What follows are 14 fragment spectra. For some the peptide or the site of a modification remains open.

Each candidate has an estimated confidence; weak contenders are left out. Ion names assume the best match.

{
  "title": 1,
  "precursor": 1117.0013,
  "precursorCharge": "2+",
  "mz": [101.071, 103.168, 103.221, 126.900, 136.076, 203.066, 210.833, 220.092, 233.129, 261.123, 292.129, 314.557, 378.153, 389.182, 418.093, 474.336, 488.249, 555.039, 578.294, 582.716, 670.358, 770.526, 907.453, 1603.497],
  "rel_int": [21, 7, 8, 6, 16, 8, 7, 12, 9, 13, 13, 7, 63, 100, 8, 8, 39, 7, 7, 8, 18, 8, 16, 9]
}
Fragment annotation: b_3 at 389.182, b_4 at 488.249, M(+15.99)VM internal at 378.153, imm(Q) at 101.071
Best hit: LQM(+15.99)VMVHEEVSEPM(+15.99)EQER
Estimated probability: 50%
Alternative assignments: LQM(+15.99)VM(+15.99)VHEEVSEPMEQER (prob. 10%); anything else (prob. 40%)

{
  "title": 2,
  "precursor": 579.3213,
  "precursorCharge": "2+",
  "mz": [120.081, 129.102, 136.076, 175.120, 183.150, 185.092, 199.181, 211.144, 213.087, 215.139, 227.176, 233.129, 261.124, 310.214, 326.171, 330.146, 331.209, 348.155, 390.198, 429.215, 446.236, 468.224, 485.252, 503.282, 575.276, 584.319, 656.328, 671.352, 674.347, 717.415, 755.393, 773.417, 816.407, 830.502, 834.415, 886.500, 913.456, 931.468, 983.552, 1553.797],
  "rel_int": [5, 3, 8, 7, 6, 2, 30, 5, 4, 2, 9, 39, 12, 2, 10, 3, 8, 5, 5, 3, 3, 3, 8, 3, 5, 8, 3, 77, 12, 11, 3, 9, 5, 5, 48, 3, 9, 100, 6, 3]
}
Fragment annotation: y_1 at 175.120, y_3 at 485.252, y_4 at 584.319, y_5 at 671.352, y_6 at 834.415, y_7 at 931.468, b_2 at 227.176, y_3-NH3 at 468.224, y_6-H2O at 816.407, y_7-H2O at 913.456, a_2 at 199.181, LP-CO internal at 183.150, LP internal at 211.144, PY-CO internal at 233.129, PY internal at 261.124, PYS-H2O internal at 330.146, PYS internal at 348.155, imm(F) at 120.081, imm(Y) at 136.076
Best hit: LLPYSVYFR
Estimated probability: 99%
Modified residues: none
Chemical formula: C58H84N12O13
Monoisotopic mass: 1156.6281 Da
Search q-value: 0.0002
Residues whose order the peaks leave open: Y7-F8

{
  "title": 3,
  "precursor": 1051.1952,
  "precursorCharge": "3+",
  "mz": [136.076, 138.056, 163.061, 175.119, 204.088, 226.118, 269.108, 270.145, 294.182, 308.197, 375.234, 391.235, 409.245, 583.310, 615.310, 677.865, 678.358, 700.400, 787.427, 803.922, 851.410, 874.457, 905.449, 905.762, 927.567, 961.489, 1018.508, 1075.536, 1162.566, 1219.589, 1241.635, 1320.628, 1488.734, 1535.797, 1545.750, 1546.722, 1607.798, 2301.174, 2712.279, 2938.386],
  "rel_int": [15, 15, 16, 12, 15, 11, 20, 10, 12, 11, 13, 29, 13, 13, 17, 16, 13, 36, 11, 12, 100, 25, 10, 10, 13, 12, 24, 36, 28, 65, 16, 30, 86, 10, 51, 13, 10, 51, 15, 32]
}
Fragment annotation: y_1 at 175.119, y_3 at 375.234, y_6 at 700.400, y_7 at 787.427, y_8 at 874.457, y_9 at 961.489, y_10 at 1018.508, y_11 at 1075.536, y_12 at 1162.566, y_13 at 1219.589, y_14 at 1320.628, y_16 at 1488.734, y_17 at 1545.750, y_24 at 2301.174, b_2 at 269.108, b_8 at 851.410, b_14 at 1535.797, b_15²⁺ at 803.922, b_12-H2O at 1241.635, b_13-H2O²⁺ at 677.865, AGP internal at 226.118, PAT internal at 270.145, PVP internal at 294.182, PPL internal at 308.197, PVPP internal at 391.235, PPLT internal at 409.245, PTTSPV internal at 583.310, imm(Y) at 136.076
Best hit: MHPTTSPVPPLTLYAGPATGSGGSSSPVETVR
Estimated probability: 99%
Modified residues: none
Chemical formula: C137H219N37O46S
Monoisotopic mass: 3150.5656 Da
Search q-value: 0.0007
Residues whose order the peaks leave open: M1-H2, P3-V8, P9-Y14, P17-A18, P27-E29, T30-V31

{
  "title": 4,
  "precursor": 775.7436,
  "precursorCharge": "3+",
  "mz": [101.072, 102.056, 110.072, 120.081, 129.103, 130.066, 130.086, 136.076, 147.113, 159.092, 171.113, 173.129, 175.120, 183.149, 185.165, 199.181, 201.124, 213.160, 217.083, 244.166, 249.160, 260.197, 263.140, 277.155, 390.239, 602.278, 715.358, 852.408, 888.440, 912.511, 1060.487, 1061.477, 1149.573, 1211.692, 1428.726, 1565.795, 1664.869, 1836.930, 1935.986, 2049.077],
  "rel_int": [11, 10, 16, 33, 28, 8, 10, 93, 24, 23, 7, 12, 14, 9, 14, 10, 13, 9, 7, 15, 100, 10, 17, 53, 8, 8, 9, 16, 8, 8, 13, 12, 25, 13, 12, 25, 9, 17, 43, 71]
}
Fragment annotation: y_1 at 147.113, y_2 at 260.197, y_10 at 1211.692, y_13 at 1565.795, y_14 at 1664.869, y_16 at 1836.930, y_17 at 1935.986, y_18 at 2049.077, b_2 at 277.155, b_3 at 390.239, y_1-H2O at 129.103, y_1-NH3 at 130.086, a_2 at 249.160, IV-CO internal at 185.165, IV internal at 213.160, imm(Q) at 101.072, imm(E) at 102.056, imm(H) at 110.072, imm(Y) at 136.076
Best hit: YIIVGDVHGC(+57.02)PEQLEELLLK
Estimated probability: 90%
Modified residues: carbamidomethylation on C10
Chemical formula: C105H169N25O32S
Monoisotopic mass: 2324.2086 Da
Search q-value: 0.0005
Residues whose order the peaks leave open: Y1-I2, G5-D6, H8-C10, P11-L18

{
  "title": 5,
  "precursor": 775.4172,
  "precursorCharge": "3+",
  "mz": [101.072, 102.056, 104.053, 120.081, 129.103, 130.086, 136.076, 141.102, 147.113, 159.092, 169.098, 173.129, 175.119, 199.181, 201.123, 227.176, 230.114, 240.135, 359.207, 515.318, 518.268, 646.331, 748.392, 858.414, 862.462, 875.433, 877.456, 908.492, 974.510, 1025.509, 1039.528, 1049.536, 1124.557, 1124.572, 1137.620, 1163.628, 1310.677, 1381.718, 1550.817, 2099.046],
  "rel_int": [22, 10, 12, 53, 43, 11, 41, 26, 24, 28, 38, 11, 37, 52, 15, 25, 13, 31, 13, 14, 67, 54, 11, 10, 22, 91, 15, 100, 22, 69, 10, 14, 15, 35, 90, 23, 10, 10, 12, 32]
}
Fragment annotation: y_1 at 175.119, y_6 at 518.268, y_7 at 646.331, y_9 at 875.433, y_10 at 974.510, y_20²⁺ at 1049.536, b_2 at 227.176, b_10 at 1137.620, y_9-NH3 at 858.414, a_2 at 199.181, VT-CO internal at 173.129, VT internal at 201.123, TQ internal at 230.114, imm(Q) at 101.072, imm(Y) at 136.076
Best hit: LLPDIVSHVYNVVTQQGGASAR
Estimated probability: 90%
Modified residues: none
Chemical formula: C102H166N30O32
Monoisotopic mass: 2323.2284 Da
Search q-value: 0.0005
Residues whose order the peaks leave open: P3-Y10, N11-V12, T14-Q15, G17-A21

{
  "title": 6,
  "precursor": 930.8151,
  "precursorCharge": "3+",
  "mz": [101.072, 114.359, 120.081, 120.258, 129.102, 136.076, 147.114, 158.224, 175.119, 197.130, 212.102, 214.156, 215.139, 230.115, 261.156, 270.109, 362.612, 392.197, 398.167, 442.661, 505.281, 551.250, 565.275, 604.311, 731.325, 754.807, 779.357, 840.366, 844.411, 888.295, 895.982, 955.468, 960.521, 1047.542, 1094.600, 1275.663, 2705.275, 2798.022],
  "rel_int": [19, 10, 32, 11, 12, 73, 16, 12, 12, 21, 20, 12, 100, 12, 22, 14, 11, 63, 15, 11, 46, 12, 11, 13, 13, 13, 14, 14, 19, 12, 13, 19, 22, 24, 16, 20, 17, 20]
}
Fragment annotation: y_1 at 147.114, y_2 at 261.156, y_3 at 392.197, y_4 at 505.281, y_8 at 960.521, y_11 at 1275.663, y_1-H2O at 129.102, a_2 at 215.139, TQ-H2O internal at 212.102, TQ internal at 230.115, PGD internal at 270.109, imm(Q) at 101.072, imm(Y) at 136.076
Best hit: EIPGDALNYLTTQVDLSNDLLLMNK
Estimated probability: 90%
Modified residues: none
Chemical formula: C122H200N30O42S
Monoisotopic mass: 2789.4157 Da
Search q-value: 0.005
Residues whose order the peaks leave open: E1-V14, D15-S17, N18-L21

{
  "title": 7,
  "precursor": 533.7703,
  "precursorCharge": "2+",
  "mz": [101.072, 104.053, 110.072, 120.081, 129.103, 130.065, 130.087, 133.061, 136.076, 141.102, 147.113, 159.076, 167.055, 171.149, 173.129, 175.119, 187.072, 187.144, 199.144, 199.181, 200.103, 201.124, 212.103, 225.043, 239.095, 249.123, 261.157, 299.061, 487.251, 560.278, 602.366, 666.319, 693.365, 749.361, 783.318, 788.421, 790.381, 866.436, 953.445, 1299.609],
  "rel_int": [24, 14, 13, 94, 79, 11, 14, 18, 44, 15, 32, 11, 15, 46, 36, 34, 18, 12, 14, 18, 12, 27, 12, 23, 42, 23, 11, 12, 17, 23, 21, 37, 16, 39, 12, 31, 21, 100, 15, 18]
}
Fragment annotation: y_1 at 147.113, y_8 at 749.361, y_10 at 953.445, b_7 at 560.278, y_1-H2O at 129.103, y_1-NH3 at 130.087, imm(F) at 120.081
Best hit: IGFGGGAISC(+57.02)K
Estimated probability: 90%
Modified residues: carbamidomethylation on C10
Chemical formula: C46H75N13O14S
Monoisotopic mass: 1065.5277 Da
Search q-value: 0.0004
Residues whose order the peaks leave open: G2-F3, G4-A7, I8-C10

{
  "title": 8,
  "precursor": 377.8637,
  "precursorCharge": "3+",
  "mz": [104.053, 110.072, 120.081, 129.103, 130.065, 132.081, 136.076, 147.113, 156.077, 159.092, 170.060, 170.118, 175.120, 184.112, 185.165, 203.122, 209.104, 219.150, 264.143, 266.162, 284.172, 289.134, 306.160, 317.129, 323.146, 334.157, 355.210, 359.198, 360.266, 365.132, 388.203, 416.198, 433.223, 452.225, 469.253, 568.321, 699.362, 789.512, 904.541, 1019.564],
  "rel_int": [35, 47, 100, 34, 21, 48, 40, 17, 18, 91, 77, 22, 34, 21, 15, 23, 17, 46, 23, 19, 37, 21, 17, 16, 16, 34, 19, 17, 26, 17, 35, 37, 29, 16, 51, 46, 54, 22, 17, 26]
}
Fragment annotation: y_1 at 147.113, y_2 at 284.172, y_3 at 355.210, y_4 at 469.253, y_5 at 568.321, y_6 at 699.362, b_2 at 334.157, b_3 at 433.223, y_1-H2O at 129.103, y_2-H2O at 266.162, y_4-NH3 at 452.225, a_2 at 306.160, AH internal at 209.104, NAH internal at 323.146, MVNA internal at 416.198, imm(M) at 104.053, imm(H) at 110.072, imm(F) at 120.081, imm(W) at 159.092
Best hit: WFVMVNAHK
Estimated probability: 99%
Modified residues: none
Chemical formula: C54H78N14O11S
Monoisotopic mass: 1130.5695 Da
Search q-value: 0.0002
Residues whose order the peaks leave open: W1-F2

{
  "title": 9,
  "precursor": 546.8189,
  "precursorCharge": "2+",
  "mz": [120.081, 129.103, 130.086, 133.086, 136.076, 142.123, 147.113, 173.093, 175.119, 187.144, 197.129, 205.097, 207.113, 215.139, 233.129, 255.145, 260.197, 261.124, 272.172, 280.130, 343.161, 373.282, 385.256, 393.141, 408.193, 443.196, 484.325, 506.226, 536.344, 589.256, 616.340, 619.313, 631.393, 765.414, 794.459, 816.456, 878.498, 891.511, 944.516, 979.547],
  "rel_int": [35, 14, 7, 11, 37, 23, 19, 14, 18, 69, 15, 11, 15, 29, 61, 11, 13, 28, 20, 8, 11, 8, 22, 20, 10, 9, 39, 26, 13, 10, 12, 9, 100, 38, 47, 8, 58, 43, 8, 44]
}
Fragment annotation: y_1 at 147.113, y_2 at 260.197, y_3 at 373.282, y_4 at 536.344, y_6 at 765.414, y_7 at 878.498, y_8 at 979.547, b_2 at 215.139, y_1-H2O at 129.103, y_1-NH3 at 130.086, b_2-H2O at 197.129, a_2 at 187.144, LND internal at 343.161, NDY internal at 393.141, LNDY internal at 506.226, imm(Y) at 136.076
Best hit: ITLNDYIIK
Estimated probability: 99%
Modified residues: none
Chemical formula: C51H85N11O15
Monoisotopic mass: 1091.6227 Da
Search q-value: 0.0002
Residues whose order the peaks leave open: N4-D5

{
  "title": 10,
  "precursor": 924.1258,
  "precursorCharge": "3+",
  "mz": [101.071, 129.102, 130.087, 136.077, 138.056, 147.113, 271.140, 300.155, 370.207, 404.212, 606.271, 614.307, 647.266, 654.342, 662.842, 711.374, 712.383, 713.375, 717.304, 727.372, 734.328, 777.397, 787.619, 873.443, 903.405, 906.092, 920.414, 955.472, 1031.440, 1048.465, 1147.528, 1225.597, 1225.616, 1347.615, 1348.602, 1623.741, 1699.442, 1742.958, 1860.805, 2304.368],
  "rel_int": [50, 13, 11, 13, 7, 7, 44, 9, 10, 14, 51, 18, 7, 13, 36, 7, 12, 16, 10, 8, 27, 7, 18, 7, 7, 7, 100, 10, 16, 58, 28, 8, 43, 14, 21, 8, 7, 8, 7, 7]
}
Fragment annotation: y_1 at 147.113, y_4 at 404.212, y_6 at 606.271, y_7 at 734.328, y_8 at 920.414, y_9 at 1048.465, y_10 at 1147.528, y_12 at 1347.615, b_3 at 271.140, b_4 at 370.207, b_9 at 711.374, b_13 at 1225.616, b_14²⁺ at 662.842, b_15²⁺ at 712.383, y_1-H2O at 129.102, y_1-NH3 at 130.087, y_7-NH3 at 717.304, y_9-NH3 at 1031.440, VEA internal at 300.155, imm(Q) at 101.071
Best hit: AAQVGGGGLKQEEVVEAVQWQSDDAAK
Estimated probability: 99%
Modified residues: none
Chemical formula: C118H188N34O43
Monoisotopic mass: 2769.3570 Da
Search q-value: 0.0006
Residues whose order the peaks leave open: A1-Q3, G5-L9, K10-E13, E16-A17, S22-D23, D24-A26

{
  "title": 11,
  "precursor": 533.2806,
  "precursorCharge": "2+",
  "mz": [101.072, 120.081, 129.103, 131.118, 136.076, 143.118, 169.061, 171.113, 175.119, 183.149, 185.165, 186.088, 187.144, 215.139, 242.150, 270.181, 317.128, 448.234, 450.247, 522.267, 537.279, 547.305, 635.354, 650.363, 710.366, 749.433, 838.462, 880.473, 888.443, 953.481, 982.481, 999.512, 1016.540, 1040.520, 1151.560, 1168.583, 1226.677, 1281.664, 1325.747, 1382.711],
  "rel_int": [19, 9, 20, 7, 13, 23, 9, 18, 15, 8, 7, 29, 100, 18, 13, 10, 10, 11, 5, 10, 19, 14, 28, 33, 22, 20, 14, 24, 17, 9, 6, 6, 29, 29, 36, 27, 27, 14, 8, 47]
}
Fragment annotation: y_1 at 175.119, y_4 at 450.247, y_5 at 537.279, y_6 at 650.363, y_7 at 749.433, y_8 at 880.473, b_2 at 186.088, b_3 at 317.128, b_2-NH3 at 169.061, imm(Q) at 101.072, imm(F) at 120.081
Best hit: GQMVISGFAR
Estimated probability: 99%
Modified residues: none
Chemical formula: C46H76N14O13S
Monoisotopic mass: 1064.5437 Da
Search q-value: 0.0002
Residues whose order the peaks leave open: G1-Q2, G7-A9

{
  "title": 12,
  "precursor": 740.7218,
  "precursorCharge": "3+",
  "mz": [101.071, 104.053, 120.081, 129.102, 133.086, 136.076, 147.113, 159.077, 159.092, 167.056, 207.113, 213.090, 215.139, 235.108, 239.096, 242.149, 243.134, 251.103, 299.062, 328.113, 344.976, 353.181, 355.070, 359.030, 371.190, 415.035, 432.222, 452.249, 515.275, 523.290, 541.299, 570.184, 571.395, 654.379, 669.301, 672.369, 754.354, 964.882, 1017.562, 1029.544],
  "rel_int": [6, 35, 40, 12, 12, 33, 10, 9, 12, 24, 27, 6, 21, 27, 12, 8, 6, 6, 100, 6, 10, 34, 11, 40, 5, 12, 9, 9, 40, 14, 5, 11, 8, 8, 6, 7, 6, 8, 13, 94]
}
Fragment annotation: y_1 at 147.113, y_9 at 1029.544, y_9²⁺ at 515.275, b_2 at 243.134, b_3 at 371.190, b_5 at 541.299, b_6 at 654.379, y_1-H2O at 129.102, b_3-H2O at 353.181, b_4-H2O at 452.249, b_5-H2O at 523.290, a_2 at 215.139, SA internal at 159.077, FS-CO internal at 207.113, FS internal at 235.108, IQ internal at 242.149, PDD internal at 328.113, imm(Q) at 101.071, imm(M) at 104.053, imm(F) at 120.081
Best hit: EIQVALFSATMPDDVLELTK
Estimated probability: 90%
Modified residues: none
Chemical formula: C99H162N22O33S
Monoisotopic mass: 2219.1395 Da
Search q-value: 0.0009
Residues whose order the peaks leave open: E1-I2, V4-A5, F7-M11, P12-T19

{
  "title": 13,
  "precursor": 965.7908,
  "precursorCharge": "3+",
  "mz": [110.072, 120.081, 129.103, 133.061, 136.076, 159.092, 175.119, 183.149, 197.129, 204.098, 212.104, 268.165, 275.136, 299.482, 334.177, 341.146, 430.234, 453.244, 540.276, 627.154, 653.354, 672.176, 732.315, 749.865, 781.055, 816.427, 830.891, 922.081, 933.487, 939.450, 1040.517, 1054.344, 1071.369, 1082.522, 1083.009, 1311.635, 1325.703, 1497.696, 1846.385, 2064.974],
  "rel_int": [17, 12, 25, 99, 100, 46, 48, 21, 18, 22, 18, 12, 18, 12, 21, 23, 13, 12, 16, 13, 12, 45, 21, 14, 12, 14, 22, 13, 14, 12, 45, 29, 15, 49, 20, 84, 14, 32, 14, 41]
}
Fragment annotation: y_1 at 175.119, y_4 at 540.276, y_5 at 653.354, y_6 at 816.427, y_8 at 1040.517, y_11 at 1311.635, y_12 at 1497.696, y_13²⁺ at 830.891, y_17 at 2064.974, y_18²⁺ at 1082.522, b_8 at 732.315, a_3 at 204.098, GYL internal at 334.177, imm(H) at 110.072, imm(Y) at 136.076, imm(W) at 159.092
Best hit: SSGDTANVVGYLAYWGDVSHYLTTYR
Estimated probability: 90%
Modified residues: none
Chemical formula: C131H187N33O42
Monoisotopic mass: 2894.3511 Da
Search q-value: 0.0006
Residues whose order the peaks leave open: S1-V8, G10-A13, G16-V18, S19-H20, T23-Y25

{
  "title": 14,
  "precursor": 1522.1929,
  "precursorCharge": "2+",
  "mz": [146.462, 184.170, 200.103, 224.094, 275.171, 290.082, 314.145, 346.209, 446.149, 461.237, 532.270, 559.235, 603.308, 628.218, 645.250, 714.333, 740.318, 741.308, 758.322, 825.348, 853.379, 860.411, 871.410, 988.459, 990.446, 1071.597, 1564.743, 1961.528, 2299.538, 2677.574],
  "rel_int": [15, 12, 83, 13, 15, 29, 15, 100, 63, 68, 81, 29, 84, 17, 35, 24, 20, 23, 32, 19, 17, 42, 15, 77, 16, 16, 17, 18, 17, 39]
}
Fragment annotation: y_2 at 275.171, y_3 at 346.209, y_4 at 461.237, y_5 at 532.270, y_6 at 603.308, y_8 at 860.411, y_9 at 988.459, b_2 at 200.103, b_3 at 314.145, b_6 at 645.250, b_7 at 758.322, b_8 at 871.410, y_7-NH3 at 714.333, b_6-NH3 at 628.218, b_7-H2O at 740.318, b_7-NH3 at 741.308, NSED internal at 446.149
Best hit: AQNSEDILMNSLYTSSDSVQEQAADAQK
Estimated probability: 90%
Modified residues: none
Chemical formula: C124H199N35O52S
Monoisotopic mass: 3042.3724 Da
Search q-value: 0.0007
Residues whose order the peaks leave open: A1-Q2, S4-D6, M9-V19, E21-Q22, Q27-K28

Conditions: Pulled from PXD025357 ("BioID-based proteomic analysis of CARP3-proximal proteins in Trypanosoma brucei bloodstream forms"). Sample organism: Trypanosoma brucei. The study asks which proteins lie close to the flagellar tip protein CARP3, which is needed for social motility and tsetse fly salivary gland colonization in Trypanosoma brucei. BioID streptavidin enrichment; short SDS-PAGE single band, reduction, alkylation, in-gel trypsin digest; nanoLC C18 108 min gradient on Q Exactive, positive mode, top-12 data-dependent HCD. The proteins were cleaved with trypsin. Run on Q Exactive. Fragment m/z values are singly charged equivalents where a charge could be assigned, and as recorded otherwise.